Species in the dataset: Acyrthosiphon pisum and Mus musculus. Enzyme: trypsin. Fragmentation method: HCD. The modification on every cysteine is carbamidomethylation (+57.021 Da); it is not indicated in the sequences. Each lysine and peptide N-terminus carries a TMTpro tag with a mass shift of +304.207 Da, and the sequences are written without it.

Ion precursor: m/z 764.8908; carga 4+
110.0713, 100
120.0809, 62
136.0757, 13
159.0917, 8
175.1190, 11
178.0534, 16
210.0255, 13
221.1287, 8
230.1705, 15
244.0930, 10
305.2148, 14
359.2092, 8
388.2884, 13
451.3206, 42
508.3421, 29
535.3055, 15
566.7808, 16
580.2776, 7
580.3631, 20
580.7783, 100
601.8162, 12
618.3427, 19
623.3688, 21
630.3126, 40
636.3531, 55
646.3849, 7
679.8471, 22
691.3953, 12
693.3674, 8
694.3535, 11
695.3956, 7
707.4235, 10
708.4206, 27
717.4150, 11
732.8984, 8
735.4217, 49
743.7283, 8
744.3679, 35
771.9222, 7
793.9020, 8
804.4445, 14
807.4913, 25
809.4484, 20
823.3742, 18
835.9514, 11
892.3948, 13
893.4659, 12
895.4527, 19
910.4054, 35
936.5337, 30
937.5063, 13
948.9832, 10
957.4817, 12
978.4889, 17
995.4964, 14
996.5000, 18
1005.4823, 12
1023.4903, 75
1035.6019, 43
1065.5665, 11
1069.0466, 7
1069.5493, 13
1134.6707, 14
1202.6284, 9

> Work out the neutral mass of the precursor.
3055.534 Da, found by subtracting 1.00728 from the m/z and multiplying the difference by 4.

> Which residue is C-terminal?
K (lysine).

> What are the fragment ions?
- y_1 +K, 451.3206
- y_2 +G, 508.3421
- y_3 +D, 623.3688
- y_4 +W, 809.4484
- y_5 +Q, 937.5063
- y_6 +Q, 1065.5665
- y_7 +H, 1202.6284
- y_7²⁺, 601.8162
- y_10²⁺ +LVQ, 771.9222
- y_12²⁺ +GA, 835.9514
- y_13²⁺ +D, 893.4659
- b_2 +TE, 535.3055
- b_3 +T, 636.3531
- b_4 +V, 735.4217
- b_5 +C, 895.4527
- b_6 +T, 996.5000
- y_14-NH3²⁺, 948.9832
- b_3-H2O, 618.3427
- b_4-H2O, 717.4150
- b_6-H2O, 978.4889
- a_4, 707.4235
- QD internal, 244.0930
- imm. H, 110.0713
- imm. F, 120.0809
- imm. W, 159.0917
- whole tag, 305.2148

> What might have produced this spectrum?
TETVCTFQDGALVQHQQWDGK
Chance of being right: 0.99
Probable second peptide in the scan: GCWDSIHVVEVQEK (3+), giving y_2 580.3631, y_3 708.4206, y_4 807.4913, b_4 823.3742, b_5 910.4054, y_5 936.5337, b_6 1023.4903, y_6 1035.6019, y_7 1134.6707